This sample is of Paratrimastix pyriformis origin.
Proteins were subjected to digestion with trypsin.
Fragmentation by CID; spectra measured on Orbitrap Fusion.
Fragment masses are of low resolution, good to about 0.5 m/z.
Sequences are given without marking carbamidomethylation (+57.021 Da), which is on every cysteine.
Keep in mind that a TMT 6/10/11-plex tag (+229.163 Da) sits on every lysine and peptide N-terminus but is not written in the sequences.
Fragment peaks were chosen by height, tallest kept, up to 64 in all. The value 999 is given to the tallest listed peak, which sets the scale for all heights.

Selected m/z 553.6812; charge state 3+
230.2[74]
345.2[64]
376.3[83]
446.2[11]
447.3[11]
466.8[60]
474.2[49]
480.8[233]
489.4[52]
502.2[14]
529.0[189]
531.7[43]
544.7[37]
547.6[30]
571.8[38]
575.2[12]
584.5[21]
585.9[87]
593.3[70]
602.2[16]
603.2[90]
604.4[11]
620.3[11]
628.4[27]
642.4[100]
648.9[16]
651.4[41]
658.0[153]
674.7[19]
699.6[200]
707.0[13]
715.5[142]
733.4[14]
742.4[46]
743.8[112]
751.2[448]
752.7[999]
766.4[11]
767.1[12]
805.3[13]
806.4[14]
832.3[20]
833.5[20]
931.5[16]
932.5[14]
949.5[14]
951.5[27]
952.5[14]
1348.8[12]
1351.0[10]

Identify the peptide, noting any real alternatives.
DEEKPLIK - 99%

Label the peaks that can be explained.
345.2 b1, 376.3 y1, 474.2 b2, 480.8 b4^2, 489.4 y2, 529.0 y5^2, 547.6 precursor-18^3, 585.9 b6^2, 593.3 y6^2, 603.2 b3, 604.4 b3 M+1, 642.4 b7^2, 658.0 y7^2, 699.6 y4

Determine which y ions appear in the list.
y1, y2, y4, y5, y6 and y7.

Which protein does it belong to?
Ribosomal protein L1 (PAPYR_10299, A0ABQ8UA40), residues 71 to 78.

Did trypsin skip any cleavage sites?
Count: 0.

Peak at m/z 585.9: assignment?
m/z 585.9 corresponds to b6^2, i.e. the first 6 residues (DEEKPL), charge 2+.